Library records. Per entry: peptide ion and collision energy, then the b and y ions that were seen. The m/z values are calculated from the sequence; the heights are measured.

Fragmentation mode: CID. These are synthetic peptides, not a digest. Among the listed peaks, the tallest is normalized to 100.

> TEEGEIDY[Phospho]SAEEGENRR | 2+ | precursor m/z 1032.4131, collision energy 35
<peaks>
	331.220: 2% = y2
	360.140: 2% = b3
	417.162: 1% = b4
	445.263: 13% = y3
	480.728: 1% = y8^2
	524.244: 5% = y9^2
	546.204: 5% = b5
	574.306: 1% = y4
	631.327: 33% = y5
	645.759: 29% = y10^2
	659.288: 5% = b6
	703.273: 6% = y11^2
	760.370: 60% = y6
	774.315: 17% = b7
	824.336: 4% = y13^2
	852.847: 100% = y14^2
	889.412: 11% = y7
	917.368: 27% = y15^2
	945.357: 4% = b16^2
	960.449: 13% = y8
	1017.345: 6% = b8
	1047.481: 13% = y9
	1104.377: 2% = b9
	1175.414: 6% = b10
	1290.511: 68% = y10
	1304.457: 8% = b11
	1405.538: 18% = y11
	1433.499: 8% = b12
	1490.521: 1% = b13
	1518.622: 6% = y12
	1619.563: 3% = b14
	1704.686: 1% = y14
	1889.707: 2% = b16
</peaks>

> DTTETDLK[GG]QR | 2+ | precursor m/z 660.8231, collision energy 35
<peaks>
	217.082: 4% = b2
	303.178: 31% = y2
	318.130: 2% = b3
	437.741: 9% = y6^2
	447.172: 13% = b4
	502.262: 9% = y7^2
	545.315: 72% = y3
	548.220: 13% = b5
	552.786: 85% = y8^2
	573.767: 1% = b9^2
	603.310: 71% = y9^2
	773.426: 58% = y5
	776.331: 19% = b7
	874.474: 100% = y6
	1003.517: 26% = y7
	1018.469: 16% = b8
	1104.564: 10% = y8
	1146.527: 9% = b9
</peaks>

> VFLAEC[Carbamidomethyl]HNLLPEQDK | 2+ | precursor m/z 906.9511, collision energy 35
<peaks>
	360.228: 1% = b3
	390.198: 3% = y3
	519.241: 2% = y4
	560.308: 2% = b5
	599.308: 3% = b10^2
	616.294: 100% = y5
	627.301: 1% = y10^2
	691.822: 2% = y11^2
	720.339: 2% = b6
	727.341: 12% = y12^2
	729.378: 15% = y6
	783.883: 15% = y13^2
	833.898: 1% = b14^2
	842.462: 5% = y7
	857.397: 11% = b7
	956.505: 9% = y8
	971.440: 5% = b8
	1084.524: 24% = b9
	1093.564: 7% = y9
	1197.609: 99% = b10
	1253.594: 10% = y10
	1382.637: 5% = y11
	1423.704: 5% = b12
	1453.674: 2% = y12
	1551.762: 3% = b13
	1666.789: 3% = b14
</peaks>

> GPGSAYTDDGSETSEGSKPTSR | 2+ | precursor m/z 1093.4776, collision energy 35
<peaks>
	363.199: 2% = y3
	460.251: 40% = y4
	533.235: 2% = b6
	588.346: 14% = y5
	634.283: 3% = b7
	661.813: 2% = y13^2
	675.378: 6% = y6
	719.326: 5% = y14^2
	732.400: 43% = y7
	749.310: 14% = b8
	776.840: 2% = y15^2
	827.364: 3% = y16^2
	861.442: 14% = y8
	864.337: 32% = b9
	908.895: 12% = y17^2
	912.382: 1% = b19^2
	944.414: 10% = y18^2
	948.474: 24% = y9
	987.930: 8% = y19^2
	1006.422: 2% = b21^2
	1008.391: 3% = b11
	1016.440: 50% = y20^2
	1049.522: 42% = y10
	1064.967: 6% = y21^2
	1137.433: 4% = b12
	1178.565: 9% = y11
	1238.481: 5% = b13
	1265.597: 9% = y12
	1322.618: 100% = y13
	1325.513: 1% = b14
	1437.645: 55% = y14
	1454.555: 9% = b15
	1552.672: 17% = y15
	1598.609: 2% = b17
	1653.720: 23% = y16
	1726.704: 36% = b18
	1816.783: 10% = y17
	1887.820: 3% = y18
</peaks>

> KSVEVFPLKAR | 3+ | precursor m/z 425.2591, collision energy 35
<peaks>
	175.119: 5% = y1
	246.156: 5% = y2
	292.698: 58% = y5^2
	315.203: 9% = b3
	345.695: 1% = b6^2
	366.232: 16% = y6^2
	374.251: 19% = y3
	394.221: 3% = b7^2
	415.766: 20% = y7^2
	444.245: 5% = b4
	480.287: 21% = y8^2
	487.335: 15% = y4
	529.821: 44% = y9^2
	543.314: 22% = b5
	550.329: 2% = b10^2
	573.338: 100% = y10^2
	584.388: 55% = y5
	690.382: 12% = b6
	731.456: 10% = y6
	830.525: 4% = y7
	959.567: 3% = y8
</peaks>

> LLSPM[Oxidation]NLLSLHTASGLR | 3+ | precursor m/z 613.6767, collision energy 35
<peaks>
	227.175: 6% = b2
	314.207: 7% = b3
	371.204: 1% = y7^2
	432.257: 1% = y4
	471.262: 3% = y9^2
	503.294: 6% = y5
	527.804: 2% = y10^2
	584.346: 2% = y11^2
	604.341: 10% = y6
	641.367: 4% = y12^2
	714.885: 4% = y13^2
	741.400: 3% = y7
	763.411: 54% = y14^2
	806.927: 100% = y15^2
	854.484: 1% = y8
	863.469: 4% = y16^2
</peaks>